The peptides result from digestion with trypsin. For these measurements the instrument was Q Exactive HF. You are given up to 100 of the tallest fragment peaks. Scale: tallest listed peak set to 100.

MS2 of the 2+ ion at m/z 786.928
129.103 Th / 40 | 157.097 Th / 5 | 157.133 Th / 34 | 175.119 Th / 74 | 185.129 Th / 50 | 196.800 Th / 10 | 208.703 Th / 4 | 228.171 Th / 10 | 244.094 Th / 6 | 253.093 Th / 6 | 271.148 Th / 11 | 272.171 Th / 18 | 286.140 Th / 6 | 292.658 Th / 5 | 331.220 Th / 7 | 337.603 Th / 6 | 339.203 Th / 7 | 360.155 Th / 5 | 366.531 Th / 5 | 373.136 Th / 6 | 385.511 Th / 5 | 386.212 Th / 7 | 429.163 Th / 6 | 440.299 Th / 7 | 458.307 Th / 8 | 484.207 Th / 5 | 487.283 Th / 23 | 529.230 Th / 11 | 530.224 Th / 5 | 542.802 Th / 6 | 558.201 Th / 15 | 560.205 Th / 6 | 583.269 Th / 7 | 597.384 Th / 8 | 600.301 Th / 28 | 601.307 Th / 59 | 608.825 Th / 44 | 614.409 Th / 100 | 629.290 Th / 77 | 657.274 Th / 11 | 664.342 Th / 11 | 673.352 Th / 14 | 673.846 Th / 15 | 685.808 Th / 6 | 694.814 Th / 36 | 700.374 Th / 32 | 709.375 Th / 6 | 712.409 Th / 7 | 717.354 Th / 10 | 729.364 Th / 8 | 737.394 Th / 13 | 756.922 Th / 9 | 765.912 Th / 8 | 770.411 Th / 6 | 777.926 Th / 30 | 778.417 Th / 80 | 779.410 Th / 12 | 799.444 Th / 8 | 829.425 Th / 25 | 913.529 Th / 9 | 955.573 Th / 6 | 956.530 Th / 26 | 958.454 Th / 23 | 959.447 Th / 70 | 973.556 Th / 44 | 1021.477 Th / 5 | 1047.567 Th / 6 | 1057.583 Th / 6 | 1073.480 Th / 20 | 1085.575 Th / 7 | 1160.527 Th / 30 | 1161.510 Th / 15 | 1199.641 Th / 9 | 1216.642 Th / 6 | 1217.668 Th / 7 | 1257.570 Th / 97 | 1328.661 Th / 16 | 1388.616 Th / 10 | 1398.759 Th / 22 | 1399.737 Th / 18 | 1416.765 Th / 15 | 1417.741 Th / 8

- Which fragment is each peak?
  614.409 y5 | 778.417 precursor-NH3++ | 175.119 y1 | 959.447 b8 | 185.129 internal AL | 973.556 y8 | 608.825 y10++ | 157.133 internal AL-CO | 777.926 precursor-H2O++ | 600.301 b5 | 956.530 y8-NH3 | 487.283 y8++ | 1328.661 y11-NH3 | 673.352 y11++ | 737.394 y12++ | 664.342 y11-H2O++ | 228.171 b2 | 597.384 y5-NH3 | 1085.575 y9-NH3 | 440.299 internal VALR | 583.269 b5-NH3 | 339.203 b3-H2O | 712.409 y6-NH3 | 331.220 y2 | 244.094 internal EN | 1216.642 y10 | 373.136 internal ENE | 286.140 internal DVA | 542.802 y9-H2O++ | 360.155 internal PFD

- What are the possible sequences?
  {"VKENEPFDVALRR": "very high"}

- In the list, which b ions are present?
  b2, b5 and b8.

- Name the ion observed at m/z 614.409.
  The peak at m/z 614.409 comes from y5, that is, the last 5 residues (VALRR), charge 1+.

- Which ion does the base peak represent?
  Peak at m/z 614.409, assigned y5: the last 5 residues (VALRR), charge 1+.